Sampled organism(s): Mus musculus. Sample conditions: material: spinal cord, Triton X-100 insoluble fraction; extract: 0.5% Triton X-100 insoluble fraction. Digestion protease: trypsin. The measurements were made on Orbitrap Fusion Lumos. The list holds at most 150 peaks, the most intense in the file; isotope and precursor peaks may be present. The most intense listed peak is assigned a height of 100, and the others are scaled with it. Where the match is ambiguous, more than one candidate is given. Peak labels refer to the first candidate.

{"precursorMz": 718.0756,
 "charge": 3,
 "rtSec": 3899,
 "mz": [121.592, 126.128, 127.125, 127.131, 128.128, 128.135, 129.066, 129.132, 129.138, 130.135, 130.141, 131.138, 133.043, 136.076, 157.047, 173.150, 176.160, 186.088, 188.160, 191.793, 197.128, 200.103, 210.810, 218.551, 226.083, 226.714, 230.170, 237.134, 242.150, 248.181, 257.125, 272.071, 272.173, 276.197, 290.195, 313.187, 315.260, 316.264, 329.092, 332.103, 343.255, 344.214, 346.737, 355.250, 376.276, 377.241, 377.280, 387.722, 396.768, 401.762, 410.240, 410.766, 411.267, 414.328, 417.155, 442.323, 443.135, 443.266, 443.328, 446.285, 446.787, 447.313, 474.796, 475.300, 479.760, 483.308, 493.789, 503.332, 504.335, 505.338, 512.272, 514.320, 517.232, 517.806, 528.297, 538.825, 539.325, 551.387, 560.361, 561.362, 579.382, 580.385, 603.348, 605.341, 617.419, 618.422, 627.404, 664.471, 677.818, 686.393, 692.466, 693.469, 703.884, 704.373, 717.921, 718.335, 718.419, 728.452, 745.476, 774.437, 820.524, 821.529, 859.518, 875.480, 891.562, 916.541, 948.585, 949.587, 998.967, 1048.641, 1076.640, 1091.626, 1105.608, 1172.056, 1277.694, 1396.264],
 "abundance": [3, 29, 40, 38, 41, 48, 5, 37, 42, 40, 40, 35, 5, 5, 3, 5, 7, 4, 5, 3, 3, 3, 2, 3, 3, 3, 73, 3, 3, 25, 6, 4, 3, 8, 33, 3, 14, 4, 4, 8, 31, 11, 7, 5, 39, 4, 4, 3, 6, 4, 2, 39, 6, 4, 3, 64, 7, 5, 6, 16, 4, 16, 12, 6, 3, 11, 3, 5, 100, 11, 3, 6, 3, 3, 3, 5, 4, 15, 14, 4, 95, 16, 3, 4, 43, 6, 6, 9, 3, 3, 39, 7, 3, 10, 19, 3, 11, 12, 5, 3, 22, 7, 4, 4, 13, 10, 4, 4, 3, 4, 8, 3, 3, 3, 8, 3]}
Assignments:
- y1 +K(tmt), 376.276
- y2 +A, 447.313
- y3 +G, 504.335
- y4 +I, 617.419
- y5 +Q, 745.476
- y6 +N, 859.518
- y7 +G, 916.541
- b1 +(tmt)-I, 343.255
- b2 +V, 442.323
- b3 +H, 579.382
- b3^2, 290.195
- b4 +I, 692.466
- b4^2, 346.737
- b5 +Q, 820.524
- b5^2, 410.766
- b6 +A, 891.562
- b6^2, 446.285
- b7 +G, 948.585
- b7^2, 474.796
- b8 +Q, 1076.640
- b8^2, 538.825
- b11^2 +C(cam)GN, 704.373
- y5-17, 728.452
- b5-18^2, 401.762
- a1, 315.260
- a2, 414.328
- a3, 551.387
- a4, 664.471
- a8, 1048.641
- int(AG), 129.066
- int(GQ), 186.088
- int(QA), 200.103
- int(VH), 237.134
- int(IQ), 242.150
- int(QAG), 257.125
- int(IQA), 313.187
- int(C(cam)GN), 332.103
- int(AGQC(cam)), 417.155
- imm. C(cam), 133.043
- cleaved tag, 230.170
- tag reporter, 126.128
- tag reporter, 127.125
- tag reporter, 127.131
- tag reporter, 128.128
- tag reporter, 128.135
- tag reporter, 129.132
- tag reporter, 129.138
- tag reporter, 130.135
- tag reporter, 130.141
- tag reporter, 131.138
- a1 M+1, 316.264
- y1 M+1, 377.280
- b5^2 M+1, 411.267
- b2 M+1, 443.328
- b6^2 M+1, 446.787
- b7^2 M+1, 475.300
- y3 M+1, 505.338
- b8^2 M+1, 539.325
- b3 M+1, 580.385
- y4 M+1, 618.422
- b4 M+1, 693.469
- b5 M+1, 821.529
- b7 M+1, 949.587
Peptide matches: {"(tmt)-IVHIQAGQC(cam)GNQIGAK(tmt)": "50%", "(tmt)-IVHLQAGQC(cam)GNQIGAK(tmt)": "50%"}
Neutral mass: 2151.205 Da